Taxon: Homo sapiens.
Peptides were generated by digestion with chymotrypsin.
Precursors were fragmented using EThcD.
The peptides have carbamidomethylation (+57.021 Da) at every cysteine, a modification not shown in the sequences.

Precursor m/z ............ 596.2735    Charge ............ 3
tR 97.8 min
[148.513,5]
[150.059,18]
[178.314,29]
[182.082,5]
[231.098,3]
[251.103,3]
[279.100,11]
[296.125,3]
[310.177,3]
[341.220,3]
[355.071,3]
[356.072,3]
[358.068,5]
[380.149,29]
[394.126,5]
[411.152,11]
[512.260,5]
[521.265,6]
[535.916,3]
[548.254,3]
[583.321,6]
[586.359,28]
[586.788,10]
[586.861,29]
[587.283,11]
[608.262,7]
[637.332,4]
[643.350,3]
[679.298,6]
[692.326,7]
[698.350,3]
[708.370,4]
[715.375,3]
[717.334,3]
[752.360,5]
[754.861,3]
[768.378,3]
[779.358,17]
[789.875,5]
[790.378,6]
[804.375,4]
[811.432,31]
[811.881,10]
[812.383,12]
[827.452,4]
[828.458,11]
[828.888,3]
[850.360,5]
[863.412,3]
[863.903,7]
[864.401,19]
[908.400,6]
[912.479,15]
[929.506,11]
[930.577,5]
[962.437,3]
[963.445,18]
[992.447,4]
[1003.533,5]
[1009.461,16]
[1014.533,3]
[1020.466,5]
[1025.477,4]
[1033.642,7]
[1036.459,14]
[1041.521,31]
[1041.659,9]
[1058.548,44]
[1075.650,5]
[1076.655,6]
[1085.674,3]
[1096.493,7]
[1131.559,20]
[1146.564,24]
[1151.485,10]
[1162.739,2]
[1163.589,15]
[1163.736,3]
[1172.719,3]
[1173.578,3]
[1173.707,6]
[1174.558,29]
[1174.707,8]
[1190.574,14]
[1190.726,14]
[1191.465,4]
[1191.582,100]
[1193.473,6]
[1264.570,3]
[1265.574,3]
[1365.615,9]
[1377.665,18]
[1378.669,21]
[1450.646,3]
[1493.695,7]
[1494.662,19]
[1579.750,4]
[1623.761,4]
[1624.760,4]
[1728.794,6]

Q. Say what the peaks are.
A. 182.082 is y1, 310.177 is y2, 768.378 is y6, 1025.477 is y9, 754.861 is y14^2+, 637.332 is z5, 752.360 is z6, 1009.461 is z9, 1096.493 is z10, 1377.665 is z13, 279.100 is b2, 394.126 is b3, 296.125 is c2, 411.152 is c3, 692.326 is c6, 779.358 is c7, 908.400 is c8, 1036.459 is c10, 1151.485 is c11, 1264.570 is c12, 1365.615 is c13, 1494.662 is c14, 811.881 is c15^2+, 1378.669 is z13+H, 1493.695 is z14+H, 251.103 is a2, 812.383 is c15^2+ M+1, 1265.574 is c12 M+1

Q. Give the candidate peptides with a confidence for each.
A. DYDAPLSEAGDLTEKY (confidence 0.99)

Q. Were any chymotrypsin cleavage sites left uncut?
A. Count: 3. Location: after Y2, L6 and L12.

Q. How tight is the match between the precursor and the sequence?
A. Using the theoretical m/z of 596.2721, one obtains an error of +2.3 ppm.

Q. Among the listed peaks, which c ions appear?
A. c2, c3, c6, c7, c8, c10, c11, c12, c13, c14 and c15.